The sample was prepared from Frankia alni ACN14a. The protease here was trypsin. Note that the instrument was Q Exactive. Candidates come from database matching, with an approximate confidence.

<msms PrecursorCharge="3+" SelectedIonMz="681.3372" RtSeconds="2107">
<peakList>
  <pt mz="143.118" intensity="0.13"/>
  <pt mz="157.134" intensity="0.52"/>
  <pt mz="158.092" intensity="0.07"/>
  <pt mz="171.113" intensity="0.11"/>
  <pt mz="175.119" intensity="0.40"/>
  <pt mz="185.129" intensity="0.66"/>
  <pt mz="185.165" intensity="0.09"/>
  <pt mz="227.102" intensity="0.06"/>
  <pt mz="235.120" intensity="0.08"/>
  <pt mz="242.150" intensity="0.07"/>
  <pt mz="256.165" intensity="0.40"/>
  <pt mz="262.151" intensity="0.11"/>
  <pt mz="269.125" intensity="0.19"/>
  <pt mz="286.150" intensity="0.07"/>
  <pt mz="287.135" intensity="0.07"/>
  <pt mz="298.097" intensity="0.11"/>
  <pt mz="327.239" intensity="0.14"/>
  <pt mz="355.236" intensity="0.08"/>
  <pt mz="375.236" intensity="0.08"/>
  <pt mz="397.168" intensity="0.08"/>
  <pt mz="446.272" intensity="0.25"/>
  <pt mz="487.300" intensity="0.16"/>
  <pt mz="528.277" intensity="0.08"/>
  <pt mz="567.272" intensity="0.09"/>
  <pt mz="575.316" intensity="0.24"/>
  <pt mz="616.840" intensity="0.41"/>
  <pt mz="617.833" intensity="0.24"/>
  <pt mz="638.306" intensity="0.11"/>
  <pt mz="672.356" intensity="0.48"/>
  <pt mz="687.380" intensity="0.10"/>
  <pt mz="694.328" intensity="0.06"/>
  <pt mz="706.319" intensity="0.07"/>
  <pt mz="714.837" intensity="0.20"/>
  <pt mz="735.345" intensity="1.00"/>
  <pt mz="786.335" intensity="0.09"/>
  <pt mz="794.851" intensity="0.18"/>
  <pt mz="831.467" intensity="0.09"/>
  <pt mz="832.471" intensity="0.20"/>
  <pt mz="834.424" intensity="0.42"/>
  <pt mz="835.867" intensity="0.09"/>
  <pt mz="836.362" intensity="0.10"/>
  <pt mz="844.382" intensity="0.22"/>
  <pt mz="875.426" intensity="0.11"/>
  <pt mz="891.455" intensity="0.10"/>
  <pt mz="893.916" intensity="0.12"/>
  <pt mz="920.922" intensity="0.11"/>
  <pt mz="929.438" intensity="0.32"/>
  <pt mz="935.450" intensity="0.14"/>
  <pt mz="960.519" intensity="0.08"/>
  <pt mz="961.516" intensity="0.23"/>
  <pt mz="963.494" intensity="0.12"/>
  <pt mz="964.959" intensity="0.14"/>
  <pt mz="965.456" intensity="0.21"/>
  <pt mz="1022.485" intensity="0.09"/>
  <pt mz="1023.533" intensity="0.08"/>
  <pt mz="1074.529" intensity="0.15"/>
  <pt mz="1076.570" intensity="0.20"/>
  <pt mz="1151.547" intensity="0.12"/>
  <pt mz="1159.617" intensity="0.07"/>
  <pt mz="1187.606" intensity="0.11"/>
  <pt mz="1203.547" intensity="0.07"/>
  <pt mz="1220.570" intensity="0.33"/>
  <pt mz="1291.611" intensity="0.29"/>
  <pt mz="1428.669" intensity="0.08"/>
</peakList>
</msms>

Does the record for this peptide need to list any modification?
Yes. What should be reported: carbamidomethylation on C6 and carbamidomethylation on C14.

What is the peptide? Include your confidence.
LAAVVC[Carbamidomethyl]HAGNNTVC[Carbamidomethyl]EALSR - 99%

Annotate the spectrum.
[(175.119, "y1+"), (262.151, "y2+"), (375.236, "y3+"), (446.272, "y4+"), (575.316, "y5+"), (735.345, "y6+"), (1220.570, "y11+"), (1291.611, "y12+"), (1428.669, "y13+"), (714.837, "y13++"), (794.851, "y14++"), (844.382, "y15++"), (893.916, "y16++"), (929.438, "y17++"), (964.959, "y18++"), (185.129, "b2+"), (256.165, "b3+"), (355.236, "b4+"), (158.092, "y1-NH3+"), (1203.547, "y11-NH3+"), (706.319, "y13-NH3++"), (786.335, "y14-NH3++"), (835.867, "y15-NH3++"), (920.922, "y17-NH3++"), (157.134, "a2+"), (327.239, "a4+"), (143.118, "int. AV-CO"), (171.113, "int. AV"), (242.150, "int. AAV"), (298.097, "int. C[Carbamidomethyl]H"), (397.168, "int. VC[Carbamidomethyl]H"), (836.362, "y15-NH3++ isotope"), (965.456, "y18++ isotope")]

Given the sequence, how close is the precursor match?
Theoretical m/z = 681.3351, thus error = +3.2 ppm.